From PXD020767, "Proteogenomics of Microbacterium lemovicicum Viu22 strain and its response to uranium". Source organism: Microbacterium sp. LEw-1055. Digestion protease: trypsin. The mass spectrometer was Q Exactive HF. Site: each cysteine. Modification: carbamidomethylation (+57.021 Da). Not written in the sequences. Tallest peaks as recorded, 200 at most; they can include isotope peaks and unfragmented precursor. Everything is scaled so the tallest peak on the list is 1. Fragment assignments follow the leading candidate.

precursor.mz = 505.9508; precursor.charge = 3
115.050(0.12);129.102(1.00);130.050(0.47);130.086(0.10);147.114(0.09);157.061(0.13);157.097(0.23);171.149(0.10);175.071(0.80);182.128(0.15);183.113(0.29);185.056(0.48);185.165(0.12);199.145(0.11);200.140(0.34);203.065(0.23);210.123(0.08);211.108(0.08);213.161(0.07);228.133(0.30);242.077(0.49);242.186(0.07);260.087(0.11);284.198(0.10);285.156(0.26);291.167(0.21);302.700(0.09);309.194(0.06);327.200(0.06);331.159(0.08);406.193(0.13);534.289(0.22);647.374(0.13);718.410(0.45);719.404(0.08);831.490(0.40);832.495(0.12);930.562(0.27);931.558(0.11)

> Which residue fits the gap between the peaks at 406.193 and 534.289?
They sit 128.096 apart, and that matches lysine (K) (residue mass 128.095).

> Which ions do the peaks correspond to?
147.114 = y1, 291.167 = y3, 406.193 = y4, 534.289 = y5, 647.374 = y6, 718.410 = y7, 831.490 = y8, 930.562 = y9, 203.065 = b2, 260.087 = b3, 129.102 = y1-H2O, 130.086 = y1-NH3, 185.056 = b2-H2O, 242.077 = b3-H2O, 175.071 = a2, 157.097 = int GV, 171.149 = int VV-CO, 185.165 = int VI-CO, 199.145 = int VV, 200.140 = int VQ-CO, 213.161 = int VI, 228.133 = int VQ, 242.186 = int LK, 284.198 = int VIA, 285.156 = int GVQ, 832.495 = y8 13C, 931.558 = y9 13C

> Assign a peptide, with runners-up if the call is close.
DSGVQVVIALKDGSK
Reliability: firm, 99%